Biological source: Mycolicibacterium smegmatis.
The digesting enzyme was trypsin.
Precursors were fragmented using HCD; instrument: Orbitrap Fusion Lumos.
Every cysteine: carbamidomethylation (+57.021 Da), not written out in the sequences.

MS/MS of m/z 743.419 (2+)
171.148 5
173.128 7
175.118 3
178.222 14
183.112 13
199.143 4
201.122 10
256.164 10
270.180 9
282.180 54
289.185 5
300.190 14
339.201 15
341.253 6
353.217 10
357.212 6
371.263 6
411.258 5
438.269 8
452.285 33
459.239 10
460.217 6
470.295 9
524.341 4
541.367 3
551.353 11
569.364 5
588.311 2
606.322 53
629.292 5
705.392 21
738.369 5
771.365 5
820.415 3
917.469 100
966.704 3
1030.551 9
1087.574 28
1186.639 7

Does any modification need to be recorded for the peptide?
The answer is no.

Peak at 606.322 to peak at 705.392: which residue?
Delta = 99.070; match: valine (V) (residue mass 99.068).

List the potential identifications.
VTVVGLPDVPGYAAK, near certain

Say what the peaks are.
internal-VV-28 at 171.148, a2 at 173.128, b2-18 at 183.112, internal-VV at 199.143, b2 at 201.122, internal-VVG at 256.164, internal-VGL at 270.180, b3-18 at 282.180, y3 at 289.185, b3 at 300.190, internal-TVVG at 357.212, b5-18 at 438.269, y9^2 at 459.239, internal-PGYAA at 460.217, a6 at 541.367, b6-18 at 551.353, b6 at 569.364, y6 at 606.322, internal-PDVPGY at 629.292, y7 at 705.392, y8 at 820.415, y9 at 917.469, y10 at 1030.551, y11 at 1087.574, y12 at 1186.639

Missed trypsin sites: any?
No missed cleavages.

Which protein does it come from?
Aspartokinase (ask, I7GFK4), residues 267 to 281.

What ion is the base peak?
The signal at m/z 917.469 is annotated y9: the last 9 residues (PDVPGYAAK), charge 1+.